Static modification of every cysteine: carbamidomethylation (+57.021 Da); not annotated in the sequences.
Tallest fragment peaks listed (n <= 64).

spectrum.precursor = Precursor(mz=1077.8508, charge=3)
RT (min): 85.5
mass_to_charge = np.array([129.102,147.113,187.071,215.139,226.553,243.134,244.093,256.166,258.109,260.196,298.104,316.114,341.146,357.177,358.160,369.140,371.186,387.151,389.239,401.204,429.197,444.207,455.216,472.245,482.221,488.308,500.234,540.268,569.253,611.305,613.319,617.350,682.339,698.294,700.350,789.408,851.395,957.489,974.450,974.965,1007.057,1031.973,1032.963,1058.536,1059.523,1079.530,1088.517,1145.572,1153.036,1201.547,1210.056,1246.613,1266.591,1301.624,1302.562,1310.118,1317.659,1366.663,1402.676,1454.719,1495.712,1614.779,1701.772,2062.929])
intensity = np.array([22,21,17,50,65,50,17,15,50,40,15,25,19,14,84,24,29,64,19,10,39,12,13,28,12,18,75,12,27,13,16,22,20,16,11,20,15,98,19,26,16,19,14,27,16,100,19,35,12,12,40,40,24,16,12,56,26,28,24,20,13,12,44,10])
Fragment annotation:
y1 +K: 147.113
y2 +L: 260.196
y3 +E: 389.239
y4 +V: 488.308
y5 +E: 617.350
y9: 957.489
y10 +T: 1058.536
y11 +S: 1145.572
y12 +T: 1246.613
y13 +A: 1317.659
y14 +H: 1454.719
y16 +SC: 1701.772
y16^2+: 851.395
y18^2+ +FV: 974.450
y19 +D: 2062.929
y19^2+: 1031.973
y20^2+ +I: 1088.517
y21^2+ +E: 1153.036
y22^2+ +N: 1210.056
y23^2+ +I: 1266.591
y24^2+ +S: 1310.118
y25^2+ +L: 1366.663
b2 +IE: 243.134
b3 +D: 358.160
b4 +A: 429.197
b5 +A: 500.234
b6 +L: 613.319
b7 +S: 700.350
y1-H2O: 129.102
y22-NH3^2+: 1201.547
b5-H2O: 482.221
b7-H2O: 682.339
a2: 215.139
a4: 401.204
internal-DA: 187.071
internal-NE: 244.093
internal-AAL: 256.166
internal-DAA: 258.109
internal-EDA-H2O: 298.104
internal-EDA: 316.114
internal-PAGD: 341.146
internal-INE: 357.177
internal-EDAA: 387.151
internal-SINE: 444.207
internal-PAGDEV: 569.253
First choice: IEDAALSINEIDFVSCHATSTPAGDEVELK (99%)
PTMs: only the fixed ones
Chemical formula: C138H219N35O52S
Explained intensity: 74%
Bond coverage: 23 of 29
From protein: 3-oxoacyl-[acyl-carrier-protein] synthase 2 (Ferpe_0891, H9UBW0)
Taxon: Fervidobacterium pennivorans
Measured neutral mass: 3230.531 Da
Stretches of unproven order: I1-E2, F13-V14, S15-C16, P22-D25

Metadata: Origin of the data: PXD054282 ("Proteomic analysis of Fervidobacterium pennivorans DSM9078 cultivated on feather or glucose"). Origin (species): Fervidobacterium pennivorans DSM 9078. The proteins had been digested by trypsin. MS used: Orbitrap Exploris 480.